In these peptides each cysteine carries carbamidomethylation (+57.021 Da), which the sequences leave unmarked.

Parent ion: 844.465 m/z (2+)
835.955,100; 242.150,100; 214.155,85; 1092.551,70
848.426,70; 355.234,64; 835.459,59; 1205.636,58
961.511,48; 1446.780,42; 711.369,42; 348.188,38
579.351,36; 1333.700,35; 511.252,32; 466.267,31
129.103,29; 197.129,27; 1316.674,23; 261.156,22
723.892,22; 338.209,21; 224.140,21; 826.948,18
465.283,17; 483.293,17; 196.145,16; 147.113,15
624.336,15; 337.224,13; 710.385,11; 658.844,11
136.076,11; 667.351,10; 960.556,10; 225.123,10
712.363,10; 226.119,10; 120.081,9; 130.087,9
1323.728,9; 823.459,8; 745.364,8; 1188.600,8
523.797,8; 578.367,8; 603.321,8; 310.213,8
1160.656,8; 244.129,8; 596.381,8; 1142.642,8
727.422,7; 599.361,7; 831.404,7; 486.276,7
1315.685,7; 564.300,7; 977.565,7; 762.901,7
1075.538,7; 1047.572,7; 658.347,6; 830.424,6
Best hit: QLLQLMIHSLYSNK
Match probability: 99%
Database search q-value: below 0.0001 | Protein: Chaperone protein HtpG (htpG, Q7N0P4) | Protein's organism: Photorhabdus laumondii | Precursor neutral mass: 1686.915 Da | Order taken from the database: Q1-L2
Peak labels:
147.113: y1
261.156: y2
348.188: y3
511.252: y4
624.336: y5
711.369: y6
848.426: y7
961.511: y8
1092.551: y9
1205.636: y10
603.321: y10 2+
1333.700: y11
667.351: y11 2+
1446.780: y12
723.892: y12 2+
242.150: b2
355.234: b3
483.293: b4
596.381: b5
727.422: b6
977.565: b8
129.103: y1-H2O
130.087: y1-NH3
244.129: y2-NH3
830.424: y7-H2O
831.404: y7-NH3
1188.600: y10-NH3
1315.685: y11-H2O
1316.674: y11-NH3
658.347: y11-H2O 2+
658.844: y11-NH3 2+
224.140: b2-H2O
225.123: b2-NH3
337.224: b3-H2O
338.209: b3-NH3
465.283: b4-H2O
466.267: b4-NH3
578.367: b5-H2O
579.351: b5-NH3
710.385: b6-NH3
1047.572: b9-NH3
523.797: b9-H2O 2+
1160.656: b10-NH3
762.901: b13-NH3 2+
214.155: a2
835.459: prec-H2O 2+
835.955: prec-NH3 2+
486.276: LQLM internal
136.076: immonium Y
712.363: y6 iso1

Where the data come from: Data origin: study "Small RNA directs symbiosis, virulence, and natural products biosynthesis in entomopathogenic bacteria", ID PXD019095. organism=Photorhabdus laumondii. The study examines how the Hfq-dependent small RNA ArcZ controls specialized metabolite production in entomopathogenic bacteria by base-pairing with the mRNA of the repressor HexA. Label-free proteomics of bacterial cell pellets was used alongside transcriptomics to describe the regulon. Enzymatic digestion was performed using trypsin. Recorded on Q Exactive.